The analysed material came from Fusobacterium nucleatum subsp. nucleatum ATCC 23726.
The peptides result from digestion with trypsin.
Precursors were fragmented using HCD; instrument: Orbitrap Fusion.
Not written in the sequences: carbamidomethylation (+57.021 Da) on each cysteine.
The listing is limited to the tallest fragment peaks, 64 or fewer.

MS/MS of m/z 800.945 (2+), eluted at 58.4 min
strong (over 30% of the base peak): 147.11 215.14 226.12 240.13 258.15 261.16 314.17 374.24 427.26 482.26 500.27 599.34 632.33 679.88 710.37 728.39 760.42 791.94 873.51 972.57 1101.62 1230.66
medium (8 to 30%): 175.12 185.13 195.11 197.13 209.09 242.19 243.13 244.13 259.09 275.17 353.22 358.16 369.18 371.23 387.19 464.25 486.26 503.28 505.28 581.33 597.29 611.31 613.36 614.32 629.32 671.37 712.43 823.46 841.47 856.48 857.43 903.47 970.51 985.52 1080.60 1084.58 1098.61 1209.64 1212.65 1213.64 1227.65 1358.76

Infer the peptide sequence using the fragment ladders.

The 2+ precursor ion, m/z 800.945, has neutral mass 1599.875 Da.

y series, C-terminal residue first, counted from water plus a proton (19.018):
y1 147.11: +128.09 = K
y2 261.16: +114.05 = N
y3 374.24: +113.08 = L/I
y4 503.28: +129.04 = E
y5 632.33: +129.05 = E
y6 760.42: +128.09 = K
y7 873.51: +113.09 = L/I
y8 972.57: +99.06 = V
y9 1101.62: +129.05 = E
y10 1230.66: +129.04 = E
y11 1358.76: +128.10 = K
Spacing between the final y ion and MH+: 242.12 = a gap that could be E + L/I, or K + N

In the b series, reading runs from the N-terminus and begins at a proton (1.007):
b2 243.13: +242.12 = a gap that could be E + L/I, or K + N
b3 371.23: +128.10 = K
b4 500.27: +129.04 = E
b5 629.32: +129.05 = E
b6 728.39: +99.07 = V
b7 841.47: +113.08 = L/I
b9 1098.61: +257.14 = a gap that could be E + K, or R + T
b10 1227.65: +129.04 = E
From the last b ion to the whole peptide (MH+ - H2O): 355.22 = a gap, not read here

The steps fix <gap 242.12>KEEVLKEELNK, where a mass stands for residues that they leave open. L = Leu or Ile.

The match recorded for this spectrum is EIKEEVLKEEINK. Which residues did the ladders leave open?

EI accounts for the 242.12 gap (calc. 242.127).
Calculated mass 1599.872 Da; observed 1599.875 Da.

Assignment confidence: almost certain, 99%
Ion assignments:
147.11  y1
215.14  a2
240.13  int KE-H2O
242.19  int IK
243.13  b2
244.13  y2-NH3
258.15  int KE
259.09  int EE
261.16  y2
353.22  b3-H2O
358.16  int EEV
369.18  int KEE-H2O
371.23  b3
374.24  y3
387.19  int KEE
482.26  b4-H2O
486.26  y4-NH3
500.27  b4
503.28  y4
611.31  b5-H2O
629.32  b5
632.33  y5
671.37  y11-NH3++
679.88  y11++
710.37  b6-H2O
728.39  b6
760.42  y6
791.94  precursor-H2O++
823.46  b7-H2O
841.47  b7
856.48  y7-NH3
873.51  y7
972.57  y8
1080.60  b9-H2O
1084.58  y9-NH3
1098.61  b9
1101.62  y9
1209.64  b10-H2O
1212.65  y10-H2O
1213.64  y10-NH3
1227.65  b10
1230.66  y10
1358.76  y11